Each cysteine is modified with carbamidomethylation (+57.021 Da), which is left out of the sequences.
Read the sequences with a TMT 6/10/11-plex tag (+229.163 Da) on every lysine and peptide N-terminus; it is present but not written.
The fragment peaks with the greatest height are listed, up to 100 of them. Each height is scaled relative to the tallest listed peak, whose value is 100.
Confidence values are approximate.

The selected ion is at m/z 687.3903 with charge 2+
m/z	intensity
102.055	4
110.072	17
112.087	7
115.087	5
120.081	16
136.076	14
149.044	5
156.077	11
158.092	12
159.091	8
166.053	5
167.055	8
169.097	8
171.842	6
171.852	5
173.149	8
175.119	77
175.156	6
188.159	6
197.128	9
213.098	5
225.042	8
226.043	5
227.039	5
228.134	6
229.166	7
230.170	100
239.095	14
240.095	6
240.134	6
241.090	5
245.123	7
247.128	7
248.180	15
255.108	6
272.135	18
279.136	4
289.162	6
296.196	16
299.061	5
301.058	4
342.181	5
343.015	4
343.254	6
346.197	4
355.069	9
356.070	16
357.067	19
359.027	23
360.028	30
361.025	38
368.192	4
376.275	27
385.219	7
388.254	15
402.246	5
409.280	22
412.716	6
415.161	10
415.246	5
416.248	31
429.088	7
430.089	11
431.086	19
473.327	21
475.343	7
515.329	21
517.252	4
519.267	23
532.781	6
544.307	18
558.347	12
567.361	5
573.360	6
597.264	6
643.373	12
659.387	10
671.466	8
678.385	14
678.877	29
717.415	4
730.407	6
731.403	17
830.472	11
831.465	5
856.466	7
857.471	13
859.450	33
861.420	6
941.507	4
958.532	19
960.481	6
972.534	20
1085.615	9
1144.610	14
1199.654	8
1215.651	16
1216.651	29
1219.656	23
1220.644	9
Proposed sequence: WQVSEILNR
Reliability: 99%
Runners-up: none
Chemical formula: C59[13C]4H101N16[15N]O17
Error: -0.4 ppm
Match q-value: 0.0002
Source protein: Cyclic nucleotide-binding protein (DQK91_15115, A0A6P1ZHI2)
Taxon: Oceanidesulfovibrio marinus
Peak annotations: 102.055 (immonium E), 112.087 (immonium R-17), 158.092 (y(1)-17), 159.091 (immonium W), 175.119 (y(1)), 230.170 (whole tag), 272.135 (y(2)-17), 289.162 (y(2)), 385.219 (y(3)-17), 388.254 (a(1)), 402.246 (y(3)), 416.248 (b(1)), 515.329 (y(4)), 544.307 (b(2)), 643.373 (b(3)), 678.385 (p-18^2+), 678.877 (p-17^2+), 730.407 (b(4)), 731.403 (y(6)), 830.472 (y(7)), 859.450 (b(5)), 941.507 (y(8)-17), 958.532 (y(8)), 972.534 (b(6)), 1085.615 (b(7)), 1199.654 (b(8))

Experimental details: The sample is from Oceanidesulfovibrio marinus. Digested with trypsin. Spectra from Q Exactive Plus, fragmentation method HCD.